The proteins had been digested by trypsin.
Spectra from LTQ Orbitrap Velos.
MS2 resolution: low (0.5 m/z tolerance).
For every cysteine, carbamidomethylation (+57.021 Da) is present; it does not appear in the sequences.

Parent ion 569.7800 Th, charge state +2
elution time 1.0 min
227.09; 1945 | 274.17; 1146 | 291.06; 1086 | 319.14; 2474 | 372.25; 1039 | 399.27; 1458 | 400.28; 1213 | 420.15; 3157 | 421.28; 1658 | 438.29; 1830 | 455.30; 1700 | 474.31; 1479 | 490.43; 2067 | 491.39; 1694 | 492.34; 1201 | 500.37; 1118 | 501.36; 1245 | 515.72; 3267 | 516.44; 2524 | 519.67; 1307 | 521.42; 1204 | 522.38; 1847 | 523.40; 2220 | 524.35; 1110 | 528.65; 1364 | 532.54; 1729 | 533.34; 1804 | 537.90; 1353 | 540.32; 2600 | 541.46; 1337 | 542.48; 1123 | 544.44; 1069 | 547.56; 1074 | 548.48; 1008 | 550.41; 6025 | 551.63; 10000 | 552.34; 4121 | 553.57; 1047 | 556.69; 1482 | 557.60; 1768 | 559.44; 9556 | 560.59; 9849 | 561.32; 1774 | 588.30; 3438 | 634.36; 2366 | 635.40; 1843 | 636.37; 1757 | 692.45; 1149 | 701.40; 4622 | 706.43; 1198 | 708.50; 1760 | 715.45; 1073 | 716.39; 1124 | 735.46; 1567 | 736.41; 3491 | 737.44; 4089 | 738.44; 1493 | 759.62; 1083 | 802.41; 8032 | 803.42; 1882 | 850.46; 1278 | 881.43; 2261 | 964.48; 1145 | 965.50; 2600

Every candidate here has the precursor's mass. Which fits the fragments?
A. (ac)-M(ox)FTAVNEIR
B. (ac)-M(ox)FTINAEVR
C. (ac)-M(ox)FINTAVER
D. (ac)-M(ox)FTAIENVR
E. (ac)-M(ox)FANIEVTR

B, that is, (ac)-M(ox)FTINAEVR. The matched b and y ions number 4 for A, 9 for B, 4 for C, 5 for D and 4 for E.

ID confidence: firm, 99%
Labelled peaks: y2 274.17, b2-H2O 319.14, b3-H2O 420.15, b3 438.29, y4 474.31, b4-H2O 533.34, parent-H2O 2+ 560.59, y5 588.30, y6 701.40, b6 736.41, y7 802.41, y7 iso1 803.42, b8 964.48